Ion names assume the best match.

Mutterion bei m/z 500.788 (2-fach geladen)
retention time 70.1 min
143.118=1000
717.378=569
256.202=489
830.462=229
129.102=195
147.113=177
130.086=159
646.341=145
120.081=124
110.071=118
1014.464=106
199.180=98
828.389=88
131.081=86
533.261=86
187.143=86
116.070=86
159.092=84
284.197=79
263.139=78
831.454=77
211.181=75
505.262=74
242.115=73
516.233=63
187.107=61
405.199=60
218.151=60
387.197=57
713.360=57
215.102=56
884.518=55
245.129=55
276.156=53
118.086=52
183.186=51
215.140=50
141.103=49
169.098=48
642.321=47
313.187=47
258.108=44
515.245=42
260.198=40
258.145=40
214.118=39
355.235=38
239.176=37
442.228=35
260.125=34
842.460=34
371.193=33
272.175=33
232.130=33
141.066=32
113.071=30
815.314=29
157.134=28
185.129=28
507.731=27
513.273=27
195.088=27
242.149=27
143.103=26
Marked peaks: y1-H2O 129.102, y1-NH3 130.086, a1 143.118, y1 147.113, internal LA-CO 157.134, internal LA 185.129, internal LQ 242.149, a2 256.202, internal QE 258.108, y2-H2O 258.145, y2 276.156, b2 284.197, internal ALQ 313.187, b3 355.235, internal LQE 371.193, y3 405.199, internal ALQE 442.228, y4-H2O 515.245, y4-NH3 516.233, y4 533.261, y5 646.341, y6 717.378, y7 830.462
Top candidate: [Carbamidomethyl]-LLALQEEK
Estimated probability: 85%
Other contenders: none
Mods: carbamidomethylation on the N-terminus
Monoisotopic mass: 999.5601 Da
Explained intensity: 60%
Bonds covered: 7 of 7
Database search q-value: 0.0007
Observed mass: 999.561 Da

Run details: For digestion, trypsin was used. Fragmentation = HCD.